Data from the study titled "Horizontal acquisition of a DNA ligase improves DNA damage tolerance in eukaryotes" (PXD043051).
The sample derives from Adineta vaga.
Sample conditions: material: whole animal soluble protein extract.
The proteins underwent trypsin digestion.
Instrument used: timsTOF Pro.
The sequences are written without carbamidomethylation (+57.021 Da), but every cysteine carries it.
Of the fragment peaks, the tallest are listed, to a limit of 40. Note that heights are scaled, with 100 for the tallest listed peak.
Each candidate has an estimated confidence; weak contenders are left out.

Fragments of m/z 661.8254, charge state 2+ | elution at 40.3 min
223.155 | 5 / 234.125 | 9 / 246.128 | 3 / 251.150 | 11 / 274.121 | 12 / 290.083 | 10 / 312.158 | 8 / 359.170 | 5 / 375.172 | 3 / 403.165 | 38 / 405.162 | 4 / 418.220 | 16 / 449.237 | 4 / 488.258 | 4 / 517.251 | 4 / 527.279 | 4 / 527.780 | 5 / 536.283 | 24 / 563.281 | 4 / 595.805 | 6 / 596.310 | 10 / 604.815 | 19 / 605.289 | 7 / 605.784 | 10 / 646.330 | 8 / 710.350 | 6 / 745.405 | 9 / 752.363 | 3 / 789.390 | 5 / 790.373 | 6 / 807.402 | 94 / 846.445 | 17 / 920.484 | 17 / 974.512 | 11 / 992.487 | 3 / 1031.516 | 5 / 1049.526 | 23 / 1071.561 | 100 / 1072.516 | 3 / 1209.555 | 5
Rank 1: ICELPFNSTNK (0.50); else ICEIPFNSTNK (0.50)
I/L variants: identical fragment masses.
Peak identities, assuming the first: 449.237 -> y4; 563.281 -> y5 +N; 710.350 -> y6 +F; 807.402 -> y7 +P; 920.484 -> y8 +L; 1049.526 -> y9 +E; 1209.555 -> y10 +C; 605.289 -> y10^2; 274.121 -> b2 +IC; 403.165 -> b3 +E; 789.390 -> y7-H2O; 790.373 -> y7-NH3; 1031.516 -> y9-H2O; 246.128 -> a2; 375.172 -> a3; 290.083 -> int. CE; 359.170 -> int. PFN